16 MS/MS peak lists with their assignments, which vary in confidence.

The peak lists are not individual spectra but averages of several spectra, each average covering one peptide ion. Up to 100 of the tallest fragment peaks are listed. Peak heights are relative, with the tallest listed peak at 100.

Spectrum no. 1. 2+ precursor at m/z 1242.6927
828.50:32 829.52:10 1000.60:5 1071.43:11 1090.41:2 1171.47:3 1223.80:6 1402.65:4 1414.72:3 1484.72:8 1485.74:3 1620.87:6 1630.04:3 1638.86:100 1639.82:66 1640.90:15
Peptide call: [iTRAQ8plex]-VIDITPGPNAMWTYAVK[iTRAQ8plex]
Chance of being right: 60%
Other candidates: other - 40%
Peak assignments: 828.50: b5-H2O; 829.52: b5-H2O 13C; 1000.60: b7; 1071.43: y6; 1484.72: y10; 1485.74: y10 13C; 1620.87: y12-H2O; 1638.86: y12; 1639.82: y12 13C

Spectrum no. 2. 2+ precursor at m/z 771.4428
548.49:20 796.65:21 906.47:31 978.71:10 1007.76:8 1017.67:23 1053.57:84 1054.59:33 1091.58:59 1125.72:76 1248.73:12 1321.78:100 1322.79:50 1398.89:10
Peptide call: [iTRAQ8plex]-LAEETWGK[iTRAQ8plex]
Chance of being right: 90%
Mods: an iTRAQ 8-plex tag on the N-terminus and an iTRAQ 8-plex tag on K8; Matched intensity: 33%; Protein match: Calreticulin-1 (CRT1, O04151)
Peak assignments: 1053.57: y6; 1054.59: y6 13C; 1091.58: b7

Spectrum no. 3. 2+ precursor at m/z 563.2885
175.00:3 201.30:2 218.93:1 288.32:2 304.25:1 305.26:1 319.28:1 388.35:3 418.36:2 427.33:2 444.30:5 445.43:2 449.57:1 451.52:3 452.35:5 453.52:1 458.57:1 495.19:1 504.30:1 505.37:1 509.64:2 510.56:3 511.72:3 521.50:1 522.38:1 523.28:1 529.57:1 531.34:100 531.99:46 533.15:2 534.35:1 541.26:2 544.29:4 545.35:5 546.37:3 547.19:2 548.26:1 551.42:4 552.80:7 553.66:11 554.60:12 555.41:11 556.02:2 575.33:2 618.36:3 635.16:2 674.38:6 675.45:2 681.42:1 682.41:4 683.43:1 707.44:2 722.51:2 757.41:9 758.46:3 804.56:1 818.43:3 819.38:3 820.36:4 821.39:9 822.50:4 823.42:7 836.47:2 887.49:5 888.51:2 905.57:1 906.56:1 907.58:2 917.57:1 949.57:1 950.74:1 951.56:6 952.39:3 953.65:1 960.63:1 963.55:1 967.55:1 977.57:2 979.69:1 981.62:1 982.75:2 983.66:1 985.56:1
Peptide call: [iTRAQ8plex]-M[Oxidation]VMPGDR
Chance of being right: 90%
Mods: an iTRAQ 8-plex tag on the N-terminus and oxidation on M1; Matched intensity: 16%; Protein match: Elongation factor Tu, chloroplastic (TUFA, P17745)
Peak assignments: 288.32: y5 2+; 427.33: y4-NH3; 444.30: y4; 445.43: y4 13C; 452.35: b1; 453.52: b1 13C; 551.42: b2; 554.60: precursor-H2O 2+; 674.38: y6; 675.45: y6 13C; 682.41: b3; 683.43: b3 13C; 818.43: b5-H2O; 951.56: b6; 952.39: b6 13C

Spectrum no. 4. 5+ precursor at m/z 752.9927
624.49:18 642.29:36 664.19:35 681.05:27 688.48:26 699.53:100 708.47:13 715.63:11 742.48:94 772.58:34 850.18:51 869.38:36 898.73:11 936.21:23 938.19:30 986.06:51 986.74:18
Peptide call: [iTRAQ8plex]-AAEMVDENTIC[Carbamidomethyl]VAAILGSTLNGEFEDVK[iTRAQ8plex]R
Chance of being right: 60%
Other candidates: other - 40%
Peak assignments: 688.48: y3-H2O; 699.53: y9 2+; 850.18: y12 2+; 938.19: b15-H2O 2+; 986.06: y24 3+

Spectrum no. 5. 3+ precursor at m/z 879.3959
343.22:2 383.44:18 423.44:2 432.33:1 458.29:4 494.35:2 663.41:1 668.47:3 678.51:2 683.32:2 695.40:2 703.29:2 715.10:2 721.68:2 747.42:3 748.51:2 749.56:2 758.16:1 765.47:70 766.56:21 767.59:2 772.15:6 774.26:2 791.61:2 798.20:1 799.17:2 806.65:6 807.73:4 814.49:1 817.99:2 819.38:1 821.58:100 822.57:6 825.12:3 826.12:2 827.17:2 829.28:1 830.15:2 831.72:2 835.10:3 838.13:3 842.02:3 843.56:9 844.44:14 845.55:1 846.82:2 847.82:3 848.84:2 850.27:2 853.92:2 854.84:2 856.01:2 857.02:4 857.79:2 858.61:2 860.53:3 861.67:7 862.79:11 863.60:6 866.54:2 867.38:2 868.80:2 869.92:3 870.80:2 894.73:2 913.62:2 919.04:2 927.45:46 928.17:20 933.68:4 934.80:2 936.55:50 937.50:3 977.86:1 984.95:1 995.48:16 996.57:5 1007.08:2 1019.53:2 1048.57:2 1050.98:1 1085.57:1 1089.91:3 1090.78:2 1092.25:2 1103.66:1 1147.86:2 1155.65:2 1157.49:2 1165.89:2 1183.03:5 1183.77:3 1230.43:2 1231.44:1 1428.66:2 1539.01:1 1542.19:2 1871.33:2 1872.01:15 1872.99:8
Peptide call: [iTRAQ8plex]-C[Carbamidomethyl]AM[Oxidation]SDYGC[Carbamidomethyl]YNVTEPPIDAPR
Chance of being right: 99%
Mods: an iTRAQ 8-plex tag on the N-terminus, carbamidomethylation on C1, oxidation on M3 and carbamidomethylation on C8; Matched intensity: 59%; Protein match: PLASTID TRANSCRIPTIONALLY ACTIVE protein 6, chloroplastic (PTAC6, Q9XI19)
Peak assignments: 383.44: y7 2+; 458.29: y4; 668.47: y6; 747.42: y7-H2O; 748.51: y7-H2O 13C; 765.47: y7; 821.58: b11 2+; 862.79: b12-H2O 2+; 927.45: b13-H2O 2+; 936.55: b13 2+; 995.48: y9; 996.57: y9 13C; 1183.03: b18 2+; 1872.01: b13; 1872.99: b13 13C

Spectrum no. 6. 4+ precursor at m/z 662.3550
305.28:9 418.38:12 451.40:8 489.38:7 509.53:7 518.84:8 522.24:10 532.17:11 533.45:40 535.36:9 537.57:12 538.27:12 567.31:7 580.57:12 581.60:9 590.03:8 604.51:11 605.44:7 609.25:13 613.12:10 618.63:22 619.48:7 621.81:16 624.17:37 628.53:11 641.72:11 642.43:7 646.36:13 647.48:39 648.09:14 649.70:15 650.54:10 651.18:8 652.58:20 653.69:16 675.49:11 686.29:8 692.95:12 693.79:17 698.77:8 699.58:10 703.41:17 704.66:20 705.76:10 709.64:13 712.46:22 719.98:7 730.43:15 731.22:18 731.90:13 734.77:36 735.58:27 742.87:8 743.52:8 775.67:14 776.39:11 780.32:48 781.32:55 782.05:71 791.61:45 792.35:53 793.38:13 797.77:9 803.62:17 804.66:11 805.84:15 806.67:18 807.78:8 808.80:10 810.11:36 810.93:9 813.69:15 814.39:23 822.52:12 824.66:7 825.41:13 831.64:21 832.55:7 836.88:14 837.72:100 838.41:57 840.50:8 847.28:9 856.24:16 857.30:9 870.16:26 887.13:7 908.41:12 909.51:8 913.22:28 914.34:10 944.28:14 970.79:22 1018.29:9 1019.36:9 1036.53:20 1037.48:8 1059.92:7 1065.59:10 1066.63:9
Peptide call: [iTRAQ8plex]-LAEGFNELK[iTRAQ8plex]QDEENFVR
Chance of being right: 99%
Mods: an iTRAQ 8-plex tag on the N-terminus and an iTRAQ 8-plex tag on K9; Matched intensity: 19%; Protein match: Violaxanthin de-epoxidase, chloroplastic (VDE1, Q39249)
Peak assignments: 418.38: b1; 489.38: b2; 518.84: y8 2+; 533.45: b7 2+; 535.36: y4; 590.03: b8 2+; 675.49: b4; 734.77: y9 2+; 791.61: y10 2+; 822.52: b5; 856.24: y11 2+; 870.16: b10 2+; 908.41: y7; 909.51: y7 13C; 913.22: y12 2+; 1036.53: y8; 1037.48: y8 13C; 1065.59: b7

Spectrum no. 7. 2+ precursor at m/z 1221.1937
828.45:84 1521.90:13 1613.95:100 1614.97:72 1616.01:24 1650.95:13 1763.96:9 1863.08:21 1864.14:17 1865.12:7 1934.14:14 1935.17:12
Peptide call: [iTRAQ8plex]-YFNVPFGHAAIELVAGK[iTRAQ8plex]
Chance of being right: 90%
Mods: an iTRAQ 8-plex tag on the N-terminus and an iTRAQ 8-plex tag on K17; Matched intensity: 92%
Peak assignments: 828.45: b4; 1521.90: b11; 1613.95: y13; 1614.97: y13 13C; 1650.95: b12; 1763.96: b13; 1863.08: b14; 1864.14: b14 13C; 1934.14: b15; 1935.17: b15 13C

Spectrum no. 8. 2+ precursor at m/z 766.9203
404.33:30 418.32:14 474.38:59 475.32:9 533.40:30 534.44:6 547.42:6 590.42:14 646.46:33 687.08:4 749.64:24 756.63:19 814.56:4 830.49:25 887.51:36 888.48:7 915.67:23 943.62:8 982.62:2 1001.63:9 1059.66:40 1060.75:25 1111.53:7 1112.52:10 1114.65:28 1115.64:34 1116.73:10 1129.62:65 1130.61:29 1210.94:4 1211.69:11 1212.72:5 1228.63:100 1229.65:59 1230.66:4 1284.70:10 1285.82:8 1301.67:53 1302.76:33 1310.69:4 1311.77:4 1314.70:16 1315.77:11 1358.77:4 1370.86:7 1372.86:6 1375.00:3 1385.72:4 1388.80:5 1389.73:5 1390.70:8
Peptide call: [iTRAQ8plex]-NGNLVLAEADGR
Chance of being right: 95%
Mods: an iTRAQ 8-plex tag on the N-terminus; Matched intensity: 28%; Protein match: EP1-like glycoprotein 2 (At1g78830, Q9ZVA2)
Peak assignments: 418.32: y4; 547.42: y5; 590.42: b3; 830.49: y8; 915.67: b6; 943.62: y9; 1114.65: y11; 1115.64: b8; 1116.73: b8 13C; 1284.70: b10-NH3; 1285.82: b10-NH3 13C; 1301.67: b10; 1302.76: b10 13C; 1358.77: b11

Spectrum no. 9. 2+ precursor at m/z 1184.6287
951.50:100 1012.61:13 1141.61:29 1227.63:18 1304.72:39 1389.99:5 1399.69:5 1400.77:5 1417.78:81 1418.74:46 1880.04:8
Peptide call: [iTRAQ8plex]-LAGSTFMEYLPMGGSAK[iTRAQ8plex]
Chance of being right: 90%
Mods: an iTRAQ 8-plex tag on the N-terminus and an iTRAQ 8-plex tag on K17; Matched intensity: 97%; Protein match: Aspartate aminotransferase, mitochondrial (ASP1, P46643)
Peak assignments: 951.50: y7; 1012.61: b7; 1141.61: b8; 1227.63: y9; 1304.72: b9; 1399.69: b10-H2O; 1417.78: b10; 1418.74: b10 13C; 1880.04: y15

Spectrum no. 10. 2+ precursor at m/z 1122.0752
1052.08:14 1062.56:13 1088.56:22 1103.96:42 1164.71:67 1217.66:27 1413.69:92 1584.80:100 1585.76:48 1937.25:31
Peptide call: [iTRAQ8plex]-GIAIGNPVMEFATDFNSR
Chance of being right: 60%
Other candidates: other - 40%
Peak assignments: 1217.66: y10; 1413.69: y12; 1584.80: y14; 1585.76: y14 13C

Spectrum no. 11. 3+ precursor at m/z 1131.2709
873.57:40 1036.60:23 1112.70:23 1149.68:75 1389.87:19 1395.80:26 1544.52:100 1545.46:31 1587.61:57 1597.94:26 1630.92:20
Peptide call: [iTRAQ8plex]-LTITSTDLPSPVQTFELEIEGDSYK[iTRAQ8plex]
Chance of being right: 60%
Other candidates: other - 40%
Peak assignments: 873.57: y5; 1036.60: b7; 1149.68: b8; 1389.87: b23 2+

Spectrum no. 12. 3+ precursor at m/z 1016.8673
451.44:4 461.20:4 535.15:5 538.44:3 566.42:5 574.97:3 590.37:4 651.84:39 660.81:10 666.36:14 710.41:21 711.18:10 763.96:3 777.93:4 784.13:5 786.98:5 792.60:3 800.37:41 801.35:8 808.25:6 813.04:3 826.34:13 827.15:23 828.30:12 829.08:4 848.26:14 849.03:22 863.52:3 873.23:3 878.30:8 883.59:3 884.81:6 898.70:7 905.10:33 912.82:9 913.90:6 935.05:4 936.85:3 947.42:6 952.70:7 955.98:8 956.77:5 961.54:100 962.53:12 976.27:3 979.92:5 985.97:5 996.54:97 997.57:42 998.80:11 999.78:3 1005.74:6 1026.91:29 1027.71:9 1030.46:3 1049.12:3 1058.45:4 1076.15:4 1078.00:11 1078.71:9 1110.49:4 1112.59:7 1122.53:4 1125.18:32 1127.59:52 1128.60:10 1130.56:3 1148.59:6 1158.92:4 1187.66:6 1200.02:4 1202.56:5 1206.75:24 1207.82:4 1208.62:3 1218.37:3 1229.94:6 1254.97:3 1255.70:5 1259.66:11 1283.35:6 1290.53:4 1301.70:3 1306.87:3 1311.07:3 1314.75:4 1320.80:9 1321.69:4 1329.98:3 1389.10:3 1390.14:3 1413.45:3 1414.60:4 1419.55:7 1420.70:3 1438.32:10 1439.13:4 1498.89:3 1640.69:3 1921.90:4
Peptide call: [iTRAQ8plex]-MVMPGDNVTAVFELIMPVPLETGQR
Chance of being right: 99%
Mods: an iTRAQ 8-plex tag on the N-terminus; Matched intensity: 52%; Protein match: Elongation factor Tu, mitochondrial (TUFA, Q9ZT91)
Peak assignments: 461.20: y4; 590.37: y5; 660.81: b10 2+; 666.36: b3; 710.41: b11 2+; 784.13: b12 2+; 800.37: y7; 801.35: y7 13C; 848.26: b13 2+; 905.10: b14 2+; 961.54: b15 2+; 996.54: y9; 997.57: y9 13C; 1026.91: b16 2+; 1125.18: b18 2+; 1127.59: y10; 1128.60: y10 13C; 1130.56: b8-H2O; 1148.59: b8; 1320.80: b10; 1321.69: b10 13C; 1921.90: b15

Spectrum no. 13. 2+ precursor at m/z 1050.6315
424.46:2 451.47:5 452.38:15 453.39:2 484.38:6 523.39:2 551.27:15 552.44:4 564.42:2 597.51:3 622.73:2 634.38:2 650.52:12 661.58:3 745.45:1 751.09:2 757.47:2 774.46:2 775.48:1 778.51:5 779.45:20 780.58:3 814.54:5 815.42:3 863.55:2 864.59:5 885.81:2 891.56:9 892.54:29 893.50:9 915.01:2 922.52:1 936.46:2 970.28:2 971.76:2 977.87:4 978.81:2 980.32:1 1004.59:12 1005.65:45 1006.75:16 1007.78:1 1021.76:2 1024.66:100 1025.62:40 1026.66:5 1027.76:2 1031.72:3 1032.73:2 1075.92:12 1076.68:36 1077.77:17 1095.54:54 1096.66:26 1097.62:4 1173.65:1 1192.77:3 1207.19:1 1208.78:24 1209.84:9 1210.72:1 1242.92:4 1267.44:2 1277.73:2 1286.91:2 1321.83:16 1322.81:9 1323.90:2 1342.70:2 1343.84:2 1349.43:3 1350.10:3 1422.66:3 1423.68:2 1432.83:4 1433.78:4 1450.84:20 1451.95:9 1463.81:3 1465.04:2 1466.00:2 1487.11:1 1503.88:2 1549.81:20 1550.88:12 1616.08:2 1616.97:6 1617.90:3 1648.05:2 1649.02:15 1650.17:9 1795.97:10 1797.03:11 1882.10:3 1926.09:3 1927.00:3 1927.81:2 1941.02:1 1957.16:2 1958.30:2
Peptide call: [iTRAQ8plex]-FVVQ[Deamidated]LLAPLGC[Carbamidomethyl]LPIVR
Chance of being right: 99%
Mods: an iTRAQ 8-plex tag on the N-terminus, deamidation on Q4 and carbamidomethylation on C11; Matched intensity: 79%; Protein match: GDSL esterase/lipase ESM1 (ESM1, Q9LJG3)
Peak assignments: 452.38: b1; 453.39: b1 13C; 484.38: y4; 523.39: a2; 551.27: b2; 552.44: b2 13C; 597.51: y5; 650.52: b3; 661.58: y12 2+; 757.47: y6; 779.45: b4; 780.58: b4 13C; 814.54: y7; 815.42: y7 13C; 864.59: a5; 892.54: b5; 893.50: b5 13C; 1005.65: b6; 1006.75: b6 13C; 1024.66: y9; 1025.62: y9 13C; 1076.68: b7; 1077.77: b7 13C; 1095.54: y10; 1096.66: y10 13C; 1208.78: y11; 1209.84: y11 13C; 1286.91: b9; 1321.83: y12; 1322.81: y12 13C; 1343.84: b10; 1432.83: y13-H2O; 1433.78: y13-NH3; 1450.84: y13; 1451.95: y13 13C; 1503.88: b11; 1549.81: y14; 1550.88: y14 13C; 1616.97: b12; 1617.90: b12 13C; 1649.02: y15; 1650.17: y15 13C; 1926.09: b15; 1927.00: b15 13C

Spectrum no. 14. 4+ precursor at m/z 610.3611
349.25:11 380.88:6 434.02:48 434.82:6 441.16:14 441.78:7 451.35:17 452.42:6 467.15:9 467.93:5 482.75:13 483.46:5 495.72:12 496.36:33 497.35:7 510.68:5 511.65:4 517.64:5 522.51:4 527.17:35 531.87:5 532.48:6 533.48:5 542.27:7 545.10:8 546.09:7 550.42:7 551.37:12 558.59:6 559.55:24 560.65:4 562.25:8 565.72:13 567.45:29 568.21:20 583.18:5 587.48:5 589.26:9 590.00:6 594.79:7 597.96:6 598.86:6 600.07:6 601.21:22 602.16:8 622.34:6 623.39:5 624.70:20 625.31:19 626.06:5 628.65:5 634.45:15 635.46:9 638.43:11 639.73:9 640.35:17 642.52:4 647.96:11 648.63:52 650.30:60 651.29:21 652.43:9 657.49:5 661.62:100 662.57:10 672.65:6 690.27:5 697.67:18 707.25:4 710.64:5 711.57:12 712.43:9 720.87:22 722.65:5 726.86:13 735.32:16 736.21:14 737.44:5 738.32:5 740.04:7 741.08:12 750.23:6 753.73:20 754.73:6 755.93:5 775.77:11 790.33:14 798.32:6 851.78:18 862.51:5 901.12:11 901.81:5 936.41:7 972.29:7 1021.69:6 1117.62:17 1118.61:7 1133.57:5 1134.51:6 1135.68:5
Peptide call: [iTRAQ8plex]-GTVLDVK[iTRAQ8plex]PSPVVAAFSSR
Chance of being right: 99%
Mods: an iTRAQ 8-plex tag on the N-terminus and an iTRAQ 8-plex tag on K7; Matched intensity: 26%; Protein match: Subtilisin-like protease SBT1.8 (SBT1.8, Q9ZUF6)
Peak assignments: 349.25: y3; 496.36: y4; 497.35: y4 13C; 559.55: y11 2+; 567.45: y5; 638.43: y6; 657.49: b4-H2O; 661.62: b7 2+; 753.73: b9 2+; 775.77: y12 2+; 790.33: b5; 851.78: b11 2+; 901.12: b12 2+; 1117.62: y11; 1118.61: y11 13C

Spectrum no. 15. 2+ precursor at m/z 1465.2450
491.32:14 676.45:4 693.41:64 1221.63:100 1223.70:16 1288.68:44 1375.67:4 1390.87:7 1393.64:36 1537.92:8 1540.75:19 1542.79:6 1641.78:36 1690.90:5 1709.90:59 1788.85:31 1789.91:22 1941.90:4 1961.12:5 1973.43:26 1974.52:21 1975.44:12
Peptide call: [iTRAQ8plex]-GEGVPNVALFTFGDSYYDAGNK[iTRAQ8plex]
Chance of being right: 90%
Mods: an iTRAQ 8-plex tag on the N-terminus and an iTRAQ 8-plex tag on K22; Matched intensity: 71%; Protein match: GDSL esterase/lipase ESM1 (ESM1, Q9LJG3)
Peak assignments: 491.32: b2; 676.45: y4-NH3; 693.41: y4; 1221.63: y8; 1288.68: b10; 1375.67: y10-H2O; 1393.64: y10; 1540.75: y11; 1641.78: y12; 1690.90: b14-H2O; 1788.85: y13; 1789.91: y13 13C; 1941.90: b16-NH3

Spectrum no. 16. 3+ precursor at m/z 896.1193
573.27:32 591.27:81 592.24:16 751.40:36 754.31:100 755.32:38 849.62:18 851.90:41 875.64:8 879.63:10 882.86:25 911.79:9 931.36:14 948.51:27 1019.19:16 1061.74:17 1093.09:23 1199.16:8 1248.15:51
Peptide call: [iTRAQ8plex]-VM[Oxidation]AEPVLAEEDSEVLYSETVR
Chance of being right: 60%
Other candidates: other - 40%
Peak assignments: 573.27: y5-H2O; 591.27: y5; 592.24: y5 13C; 751.40: b4; 754.31: y6; 755.32: y6 13C; 851.90: b13-H2O 2+; 948.51: y8-H2O

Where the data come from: Sample origin: Arabidopsis thaliana. Spectra were acquired by CID fragmentation. Fragment m/z values are accurate only to about 0.5.